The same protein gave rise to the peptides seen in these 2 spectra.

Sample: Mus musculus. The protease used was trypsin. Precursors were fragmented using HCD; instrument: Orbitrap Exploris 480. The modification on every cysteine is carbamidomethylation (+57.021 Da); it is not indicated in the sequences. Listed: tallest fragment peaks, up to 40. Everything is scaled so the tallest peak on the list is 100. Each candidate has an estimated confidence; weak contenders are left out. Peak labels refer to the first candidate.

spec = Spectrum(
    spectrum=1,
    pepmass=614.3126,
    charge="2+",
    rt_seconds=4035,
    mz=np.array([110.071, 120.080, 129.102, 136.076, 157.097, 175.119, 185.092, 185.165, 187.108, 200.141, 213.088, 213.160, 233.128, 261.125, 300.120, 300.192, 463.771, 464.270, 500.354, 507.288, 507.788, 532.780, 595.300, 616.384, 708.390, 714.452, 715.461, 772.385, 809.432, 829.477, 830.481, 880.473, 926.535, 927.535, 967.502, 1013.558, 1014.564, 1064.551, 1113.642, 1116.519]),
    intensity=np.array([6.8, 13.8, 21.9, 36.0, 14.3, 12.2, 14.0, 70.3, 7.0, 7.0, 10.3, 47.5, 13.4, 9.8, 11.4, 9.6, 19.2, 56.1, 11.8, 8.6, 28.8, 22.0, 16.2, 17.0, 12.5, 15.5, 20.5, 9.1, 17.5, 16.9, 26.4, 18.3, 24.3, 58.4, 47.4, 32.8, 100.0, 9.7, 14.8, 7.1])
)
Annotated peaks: 175.119 y1 +R | 595.300 y4 +SWF | 708.390 y5 +I | 809.432 y6 +T | 880.473 y7 +A | 967.502 y8 +S | 1064.551 y9 +P | 532.780 y9++ | 261.125 b2 +YP | 233.128 a2 | 120.080 immonium F | 136.076 immonium Y
Putative peptide: YPSATISWFR
Confidence: firm

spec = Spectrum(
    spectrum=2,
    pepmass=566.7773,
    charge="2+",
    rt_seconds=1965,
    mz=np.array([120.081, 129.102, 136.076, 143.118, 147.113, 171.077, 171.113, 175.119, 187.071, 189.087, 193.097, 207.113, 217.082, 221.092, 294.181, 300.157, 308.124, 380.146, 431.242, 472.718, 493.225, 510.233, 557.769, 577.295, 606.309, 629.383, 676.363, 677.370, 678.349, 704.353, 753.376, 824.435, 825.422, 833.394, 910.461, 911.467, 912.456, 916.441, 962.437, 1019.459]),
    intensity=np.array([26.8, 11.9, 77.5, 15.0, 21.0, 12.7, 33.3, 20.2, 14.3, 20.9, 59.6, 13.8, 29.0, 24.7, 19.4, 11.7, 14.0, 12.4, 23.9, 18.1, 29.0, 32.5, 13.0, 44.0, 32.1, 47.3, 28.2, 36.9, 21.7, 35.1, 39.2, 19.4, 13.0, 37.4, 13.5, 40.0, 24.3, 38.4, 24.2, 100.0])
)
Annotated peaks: 147.113 y1 +K | 294.181 y2 +F | 431.242 y3 +H | 704.353 y5 +SW | 833.394 y6 +E | 962.437 y7 +E | 1019.459 y8 +G | 510.233 y8++ | 171.113 b2 +LG | 300.157 b3 +E | 129.102 y1-H2O | 472.718 y7-H2O++ | 143.118 a2 | 557.769 precursor-H2O++ | 120.081 immonium F
Putative peptide: LGEESWHFK
Confidence: firm

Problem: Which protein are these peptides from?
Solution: Neural cell adhesion molecule 1 (Ncam1, P13595).

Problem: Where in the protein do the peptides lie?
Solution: YPSATISWFR (432-441), LGEESWHFK (541-549).

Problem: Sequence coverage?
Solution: 19 of 1115 residues, which is 2%.